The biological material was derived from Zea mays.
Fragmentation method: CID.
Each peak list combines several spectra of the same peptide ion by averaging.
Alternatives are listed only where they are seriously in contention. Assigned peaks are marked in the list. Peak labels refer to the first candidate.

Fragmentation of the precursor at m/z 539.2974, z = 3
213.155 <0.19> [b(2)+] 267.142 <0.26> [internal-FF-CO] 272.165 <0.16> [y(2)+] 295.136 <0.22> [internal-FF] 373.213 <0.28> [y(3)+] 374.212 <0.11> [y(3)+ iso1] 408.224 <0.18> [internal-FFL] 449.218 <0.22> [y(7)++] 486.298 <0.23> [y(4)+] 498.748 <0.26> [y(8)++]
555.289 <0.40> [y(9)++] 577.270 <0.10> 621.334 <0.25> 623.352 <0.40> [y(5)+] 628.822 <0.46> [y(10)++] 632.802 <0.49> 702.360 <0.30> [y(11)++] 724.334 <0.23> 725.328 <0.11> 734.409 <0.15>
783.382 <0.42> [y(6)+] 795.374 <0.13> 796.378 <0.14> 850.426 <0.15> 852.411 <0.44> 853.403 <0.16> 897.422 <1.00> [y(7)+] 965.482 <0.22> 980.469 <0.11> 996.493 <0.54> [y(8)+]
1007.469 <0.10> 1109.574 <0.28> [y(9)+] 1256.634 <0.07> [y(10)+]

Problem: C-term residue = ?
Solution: R (arginine).

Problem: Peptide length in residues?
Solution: A total of 13 residues.

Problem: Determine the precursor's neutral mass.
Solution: From (m/z − 1.00728) × 3 we get 1614.870 Da.

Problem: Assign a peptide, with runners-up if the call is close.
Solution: IVFFLVNC[Carbamidomethyl]HLTPR, 99%

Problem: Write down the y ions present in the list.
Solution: y2, y3, y4, y5, y6, y7, y8, y9, y10 and y11.

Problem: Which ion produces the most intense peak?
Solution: The ion y(7)+ gives the peak at m/z 897.422; it corresponds to the last 7 residues (NCHLTPR), charge 1+.

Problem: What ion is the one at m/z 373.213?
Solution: What appears at m/z 373.213 is y(3)+, namely the last 3 residues (TPR), charge 1+.

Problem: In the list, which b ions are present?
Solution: b2.